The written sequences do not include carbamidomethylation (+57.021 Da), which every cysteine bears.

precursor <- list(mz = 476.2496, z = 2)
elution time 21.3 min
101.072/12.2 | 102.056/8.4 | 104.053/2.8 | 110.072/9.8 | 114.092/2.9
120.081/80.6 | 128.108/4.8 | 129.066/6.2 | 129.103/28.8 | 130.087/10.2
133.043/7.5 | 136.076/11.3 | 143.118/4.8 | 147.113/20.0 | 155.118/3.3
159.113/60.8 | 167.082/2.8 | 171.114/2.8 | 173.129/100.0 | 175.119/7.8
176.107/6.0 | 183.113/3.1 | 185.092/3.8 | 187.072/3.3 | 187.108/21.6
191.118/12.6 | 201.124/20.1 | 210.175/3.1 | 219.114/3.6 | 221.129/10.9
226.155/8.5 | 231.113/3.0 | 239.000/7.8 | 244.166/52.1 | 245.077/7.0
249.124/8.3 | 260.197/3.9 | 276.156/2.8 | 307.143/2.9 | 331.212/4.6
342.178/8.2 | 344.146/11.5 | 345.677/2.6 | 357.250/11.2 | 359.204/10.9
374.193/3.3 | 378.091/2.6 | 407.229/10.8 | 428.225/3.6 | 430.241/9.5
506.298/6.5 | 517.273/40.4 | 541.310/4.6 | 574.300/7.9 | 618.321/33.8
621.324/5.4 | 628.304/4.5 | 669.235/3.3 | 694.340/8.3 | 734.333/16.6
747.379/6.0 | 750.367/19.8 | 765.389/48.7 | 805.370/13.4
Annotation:
175.119 y1 +R
359.204 y3 +PS
430.241 y4 +A
517.273 y5 +S
618.321 y6 +T
765.389 y7 +F
187.108 b2 +SV
342.178 y3-17
747.379 y7-18
374.193 y7-18^2+
159.113 a2
120.081 imm(F)
Potential peptides:
1. SVFTSAPSR (99%)
Molecular formula: C41H66N12O14 | Monoisotopic mass: 950.4821 Da | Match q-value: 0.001

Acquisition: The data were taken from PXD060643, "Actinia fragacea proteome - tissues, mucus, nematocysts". The sample was obtained from Actinia fragacea. The sample: extract: SDT buffer protein extract, trypsin digest. Digestion enzyme: trypsin. The peptide ions were fragmented by HCD; the mass spectrometer was Q Exactive HF.